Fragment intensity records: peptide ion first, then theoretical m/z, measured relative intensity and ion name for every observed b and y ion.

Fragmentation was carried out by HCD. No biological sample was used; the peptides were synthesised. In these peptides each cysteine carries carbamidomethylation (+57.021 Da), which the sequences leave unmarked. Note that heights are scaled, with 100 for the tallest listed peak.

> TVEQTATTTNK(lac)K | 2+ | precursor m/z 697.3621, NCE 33
147.11	10	y1
201.12	98	b2
330.17	16	b3
347.23	37	y2
461.27	30	y3
562.32	41	y4
663.37	64	y5
764.41	99	y6
835.45	78	y7
936.50	100	y8
1064.56	26	y9
1193.60	75	y10

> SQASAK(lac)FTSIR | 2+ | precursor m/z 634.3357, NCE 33
175.12	42	y1
216.10	77	b2
287.14	17	b3
288.20	4	y2
374.17	6	b4
375.24	10	y3
476.28	18	y4
623.35	41	y5
823.47	30	y6
894.50	31	y7
981.54	70	y8
1052.57	100	y9

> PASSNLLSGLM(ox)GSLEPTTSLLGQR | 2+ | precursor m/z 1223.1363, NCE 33
169.10	12	b2
175.12	26	y1
256.13	17	b3
303.18	3	y2
343.16	7	b4
360.20	22	y3
457.20	19	b5
473.28	18	y4
570.29	42	b6
586.37	8	y5
673.40	14	y6
683.37	14	b7
753.39	4	y14++
770.40	6	b8
774.45	9	y7
827.43	9	b9
875.49	3	y8
940.51	4	b10
972.55	100	y9
1101.59	26	y10
1214.67	16	y11
1301.71	11	y12
1358.73	43	y13
1473.73	3	b15
1505.76	17	y14
1618.85	6	y15
1675.87	15	y16
1762.90	17	y17
1875.98	6	y18

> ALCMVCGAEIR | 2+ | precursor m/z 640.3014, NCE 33
175.12	66	y1
185.13	27	b2
288.20	41	y2
345.16	62	b3
417.25	5	y3
476.20	6	b4
488.28	4	y4
545.30	40	y5
705.33	100	y6
804.40	66	y7
935.44	35	y8
1095.47	17	y9

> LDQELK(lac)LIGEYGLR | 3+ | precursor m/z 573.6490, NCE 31
175.12	11	y1
229.12	8	b2
288.20	2	y2
319.17	1	y5++
345.22	12	y3
347.68	1	y6++
357.18	7	b3
400.21	6	b6++
460.76	1	y8++
486.22	14	b4
508.29	23	y4
541.81	2	b9++
599.30	18	b5
637.33	9	y5
681.89	1	y11++
687.86	1	b11++
694.35	100	y6
799.42	20	b6
807.44	37	y7
912.50	8	b7
920.52	15	y8
1082.61	1	b9
1120.64	1	y9

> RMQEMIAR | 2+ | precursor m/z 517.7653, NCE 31
175.12	100	y1
246.16	10	y2
338.65	2	b5++
359.24	2	y3
395.19	2	b6++
416.21	5	b3
490.28	16	y4
545.25	15	b4
676.29	20	b5
747.38	9	y6
789.37	13	b6
860.41	20	b7
878.42	15	y7

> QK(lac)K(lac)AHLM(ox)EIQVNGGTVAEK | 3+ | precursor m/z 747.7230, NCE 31
147.11	43	y1
276.16	27	y2
329.18	25	b2
347.19	57	y3
369.20	8	b5++
425.74	1	b6++
446.26	12	y4
499.26	6	b7++
501.76	4	y10++
529.30	8	b3
547.31	6	y5
558.31	3	y11++
563.78	32	b8++
604.33	8	y6
620.32	25	b9++
661.35	55	y7
684.35	16	b10++
696.35	2	y13++
733.89	1	b11++
737.39	11	b5
775.39	100	y8
821.42	6	y15++
847.93	1	b14++
850.48	5	b6
856.94	5	y16++
874.46	73	y9
956.99	7	y17++
997.51	3	b7
1002.52	46	y10
1048.03	4	b18++
1057.05	7	y18++
1115.61	2	y11
1126.56	4	b8
1239.64	6	b9
1244.65	2	y12
1367.70	2	b10
1391.68	7	y13
1504.77	2	y14

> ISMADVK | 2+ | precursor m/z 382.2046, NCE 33
147.11	67	y1
201.12	20	b2
246.18	100	y2
361.21	21	y3
432.25	29	y4
563.29	27	y5
650.32	80	y6

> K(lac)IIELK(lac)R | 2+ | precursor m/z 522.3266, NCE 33
175.12	8	y1
314.21	14	b2
365.73	1	y5++
375.24	3	y2
427.29	4	b3
488.32	11	y3
556.33	2	b4
617.36	26	y4
669.42	1	b5
730.45	100	y5
843.53	19	y6

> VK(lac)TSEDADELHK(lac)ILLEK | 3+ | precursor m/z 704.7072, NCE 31
147.11	48	y1
201.12	6	b3++
276.16	34	y2
300.19	100	b2
309.16	1	b5++
389.24	29	y3
401.24	22	b3
459.71	1	b8++
476.79	11	y7++
488.27	2	b4
502.32	23	y4
533.34	4	y8++
597.86	2	y9++
615.41	13	y5
617.31	4	b5
655.37	9	y10++
690.89	18	y11++
732.34	4	b6
748.40	16	y12++
805.90	3	b13++
812.93	15	y13++
815.52	19	y6
856.44	30	y14++
862.44	1	b14++
906.96	86	y15++
918.41	2	b8
952.58	21	y7
1007.02	12	y16++
1047.45	1	b9
1065.67	6	y8
1194.71	6	y9
1297.59	1	b11
1309.74	5	y10
1380.77	6	y11
1495.80	1	y12
1624.84	2	y13
1711.87	1	y14